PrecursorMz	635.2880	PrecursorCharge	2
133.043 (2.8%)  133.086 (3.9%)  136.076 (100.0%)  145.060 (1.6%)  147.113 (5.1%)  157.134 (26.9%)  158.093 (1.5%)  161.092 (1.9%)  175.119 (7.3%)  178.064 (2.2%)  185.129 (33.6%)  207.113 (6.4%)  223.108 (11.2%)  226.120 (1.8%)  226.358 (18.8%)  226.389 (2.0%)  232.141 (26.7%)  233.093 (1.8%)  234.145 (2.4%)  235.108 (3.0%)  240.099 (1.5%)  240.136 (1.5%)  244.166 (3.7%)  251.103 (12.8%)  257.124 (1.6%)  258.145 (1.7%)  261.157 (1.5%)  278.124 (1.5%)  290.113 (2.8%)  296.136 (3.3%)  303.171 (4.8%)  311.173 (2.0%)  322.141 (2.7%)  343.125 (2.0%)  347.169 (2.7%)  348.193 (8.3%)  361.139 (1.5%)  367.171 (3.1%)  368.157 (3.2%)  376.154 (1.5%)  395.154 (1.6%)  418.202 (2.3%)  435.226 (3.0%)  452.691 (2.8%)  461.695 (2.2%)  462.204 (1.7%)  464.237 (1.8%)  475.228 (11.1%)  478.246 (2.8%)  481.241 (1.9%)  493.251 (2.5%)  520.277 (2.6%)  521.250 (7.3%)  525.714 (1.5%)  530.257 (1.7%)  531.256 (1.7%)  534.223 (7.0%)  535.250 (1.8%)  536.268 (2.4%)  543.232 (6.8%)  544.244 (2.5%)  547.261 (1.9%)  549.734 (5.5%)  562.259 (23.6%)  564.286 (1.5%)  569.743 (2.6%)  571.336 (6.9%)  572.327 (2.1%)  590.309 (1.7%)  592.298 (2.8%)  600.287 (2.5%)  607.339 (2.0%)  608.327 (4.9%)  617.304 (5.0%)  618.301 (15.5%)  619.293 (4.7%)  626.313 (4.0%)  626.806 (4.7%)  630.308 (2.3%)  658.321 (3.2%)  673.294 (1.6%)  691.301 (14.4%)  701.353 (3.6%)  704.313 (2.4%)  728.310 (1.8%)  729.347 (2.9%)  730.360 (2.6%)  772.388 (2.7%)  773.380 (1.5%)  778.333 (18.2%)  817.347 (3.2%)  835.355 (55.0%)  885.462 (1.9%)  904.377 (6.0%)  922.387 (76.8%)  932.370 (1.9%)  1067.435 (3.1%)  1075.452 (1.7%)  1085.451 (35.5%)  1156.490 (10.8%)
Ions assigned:
immonium Y: 136.076
y10: 922.387
y9: 835.355
y11: 1085.451
b2: 185.129
a2: 157.134
y2: 232.141
y6: 562.259
y8: 778.333
y7: 691.301
int. YS: 251.103
int. YS-CO: 223.108
y5: 475.228
y12: 1156.490
b3: 348.193
y1: 175.119
y11-H2O 2+: 534.223
y11 2+: 543.232
int. AY-CO: 207.113
y10-H2O: 904.377
y9-H2O: 817.347
y11-H2O: 1067.435
int. AY: 235.108
b4: 435.226
y10-H2O 2+: 452.691
int. AYS: 322.141
y3: 347.169
y12-H2O 2+: 569.743
y6-H2O: 544.244
y4: 418.202
y10 2+: 461.695
int. YS-H2O: 233.093
int. YSGS: 395.154
y7-H2O: 673.294
int. SG: 145.060
y1-NH3: 158.093
Sequence: LAYSGSESGADGR
Probability: 99%
Next best: nothing close
Modified residues: none; Elemental formula: C51H80N16O22; Calculated monoisotopic mass: 1268.5633 Da; Explained intensity: 73%; Bonds covered: 12 of 12; Observed mass: 1268.561 Da; Residues whose order the peaks leave open: none

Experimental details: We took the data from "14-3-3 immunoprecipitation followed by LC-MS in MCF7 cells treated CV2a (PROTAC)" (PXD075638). The sample comes from Homo sapiens. Conditions of this sample: strain: MCF7; material: cells; extract: pan-14-3-3 immunoprecipitation. The protein sample was treated with trypsin for digestion. The instrument in this experiment was Orbitrap Exploris 480; ions were fragmented by HCD.